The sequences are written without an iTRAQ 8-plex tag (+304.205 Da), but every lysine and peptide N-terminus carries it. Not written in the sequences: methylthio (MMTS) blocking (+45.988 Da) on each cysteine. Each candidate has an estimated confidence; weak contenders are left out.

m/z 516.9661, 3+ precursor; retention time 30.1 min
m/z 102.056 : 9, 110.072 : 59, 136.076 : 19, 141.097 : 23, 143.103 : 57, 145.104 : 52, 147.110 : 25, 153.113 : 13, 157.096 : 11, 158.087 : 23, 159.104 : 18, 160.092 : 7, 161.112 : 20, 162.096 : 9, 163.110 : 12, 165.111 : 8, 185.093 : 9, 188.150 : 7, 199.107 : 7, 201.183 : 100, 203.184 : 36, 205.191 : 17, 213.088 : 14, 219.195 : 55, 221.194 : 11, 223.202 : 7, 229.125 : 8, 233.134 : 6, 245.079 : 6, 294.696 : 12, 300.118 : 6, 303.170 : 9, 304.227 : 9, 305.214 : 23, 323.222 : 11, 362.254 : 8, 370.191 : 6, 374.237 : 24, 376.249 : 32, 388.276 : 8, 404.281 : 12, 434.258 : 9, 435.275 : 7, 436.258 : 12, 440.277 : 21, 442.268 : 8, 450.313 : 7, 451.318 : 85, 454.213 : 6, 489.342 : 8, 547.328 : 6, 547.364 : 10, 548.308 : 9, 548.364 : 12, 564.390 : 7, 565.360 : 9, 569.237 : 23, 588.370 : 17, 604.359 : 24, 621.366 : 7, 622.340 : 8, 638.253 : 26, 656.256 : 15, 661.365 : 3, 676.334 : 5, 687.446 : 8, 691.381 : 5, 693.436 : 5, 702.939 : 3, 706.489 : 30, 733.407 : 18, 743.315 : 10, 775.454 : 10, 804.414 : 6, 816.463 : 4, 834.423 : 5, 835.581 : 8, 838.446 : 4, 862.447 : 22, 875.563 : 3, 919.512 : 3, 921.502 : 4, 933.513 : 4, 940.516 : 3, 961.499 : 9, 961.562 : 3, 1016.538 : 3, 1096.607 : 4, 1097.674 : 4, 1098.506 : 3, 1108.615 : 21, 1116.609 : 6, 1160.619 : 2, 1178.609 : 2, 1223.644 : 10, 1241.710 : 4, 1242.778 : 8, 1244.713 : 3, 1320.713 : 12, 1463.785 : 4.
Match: ALDEEVHK (confident)
PTMs: only the fixed ones
Elemental formula: C54[13C]14H113N17[15N]2O21
Calculated monoisotopic mass: 1547.8769 Da
Error: -0.3 ppm
Bond coverage: 7 of 7
Taxon: Homo sapiens
Order taken from the database: none
What each peak is: 451.318 [y1]; 588.370 [y2]; 294.696 [y2^2]; 687.446 [y3]; 376.249 [b1]; 489.342 [b2]; 604.359 [b3]; 733.407 [b4]; 862.447 [b5]; 961.499 [b6]; 933.513 [a6]; 102.056 [E immonium]; 110.072 [H immonium]; 305.214 [cleaved tag]

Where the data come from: Derived from Homo sapiens. The sample: strain: Calu-3; material: cells. The sample was digested using trypsin. Tandem mass spectra were obtained on TripleTOF 5600.